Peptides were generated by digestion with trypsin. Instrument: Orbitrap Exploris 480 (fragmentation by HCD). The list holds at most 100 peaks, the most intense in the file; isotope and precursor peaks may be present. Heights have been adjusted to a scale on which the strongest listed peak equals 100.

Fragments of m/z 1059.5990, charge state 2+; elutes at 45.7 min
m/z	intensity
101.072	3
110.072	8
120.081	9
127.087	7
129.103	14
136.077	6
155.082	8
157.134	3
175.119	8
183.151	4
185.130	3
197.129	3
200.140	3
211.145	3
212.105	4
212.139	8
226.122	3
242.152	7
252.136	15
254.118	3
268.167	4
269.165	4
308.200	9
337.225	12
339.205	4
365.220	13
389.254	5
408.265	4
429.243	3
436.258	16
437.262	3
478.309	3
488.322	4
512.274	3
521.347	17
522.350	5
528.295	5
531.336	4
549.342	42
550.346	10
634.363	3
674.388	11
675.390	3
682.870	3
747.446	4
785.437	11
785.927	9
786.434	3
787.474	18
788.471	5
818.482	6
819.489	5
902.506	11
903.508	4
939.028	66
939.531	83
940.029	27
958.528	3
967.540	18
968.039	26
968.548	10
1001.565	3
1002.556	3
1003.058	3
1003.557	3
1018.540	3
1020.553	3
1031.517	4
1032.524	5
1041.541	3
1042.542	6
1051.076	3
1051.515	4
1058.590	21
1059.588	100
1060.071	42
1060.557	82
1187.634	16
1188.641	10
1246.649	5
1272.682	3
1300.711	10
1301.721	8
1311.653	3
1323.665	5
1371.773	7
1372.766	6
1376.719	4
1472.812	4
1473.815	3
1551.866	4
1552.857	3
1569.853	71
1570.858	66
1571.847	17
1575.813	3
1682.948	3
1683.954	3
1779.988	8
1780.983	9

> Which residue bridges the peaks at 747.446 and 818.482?
The two peaks differ by 71.036; this matches alanine (A), residue mass 71.037.

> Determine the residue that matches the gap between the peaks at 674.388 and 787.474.
Here the gap is 113.086, a match for leucine or isoleucine (L/I) with its residue mass of 113.084.

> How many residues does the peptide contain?
21 residues long.

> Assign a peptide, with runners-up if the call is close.
LAGPPLPTALEGVDIGEVLTR
Estimated confidence: 99%
Other contenders: n/a

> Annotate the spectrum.
int. GP-CO at 127.087, int. GP at 155.082, a2+ at 157.134, y1+ at 175.119, int. PL-CO at 183.151, b2+ at 185.130, int. PL at 211.145, int. AGP at 226.122, b3+ at 242.152, int. GPP at 252.136, int. PPL at 308.200, b4+ at 339.205, int. GPPL at 365.220, y3+ at 389.254, a5+ at 408.265, b5+ at 436.258, b5+ 13C at 437.262, y4+ at 488.322, int. PTALE at 512.274, a6+ at 521.347, a6+ 13C at 522.350, b6-H2O+ at 531.336, b6+ at 549.342, b6+ 13C at 550.346, y6+ at 674.388, y6+ 13C at 675.390, b8+ at 747.446, y15++ at 785.437, y7+ at 787.474, y7+ 13C at 788.471, b9+ at 818.482, b9+ 13C at 819.489, y8+ at 902.506, y8+ 13C at 903.508, y18++ at 939.028, y18++ 13C at 939.531, y18++ 13C2 at 940.029, y19-H2O++ at 958.528, y19++ at 967.540, y19++ 13C at 968.039, y19++ 13C2 at 968.548, y9+ at 1001.565, precursor-NH3++ at 1051.076, y11+ at 1187.634, y11+ 13C at 1188.641, y12+ at 1300.711, y12+ 13C at 1301.721, y13+ at 1371.773, y13+ 13C at 1372.766, y14+ at 1472.812, y14+ 13C at 1473.815, y15-H2O+ at 1551.866, y15-H2O+ 13C at 1552.857, y15+ at 1569.853, y15+ 13C at 1570.858, y16+ at 1682.948, y16+ 13C at 1683.954, y17+ at 1779.988, y17+ 13C at 1780.983

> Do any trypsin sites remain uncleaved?
No missed sites.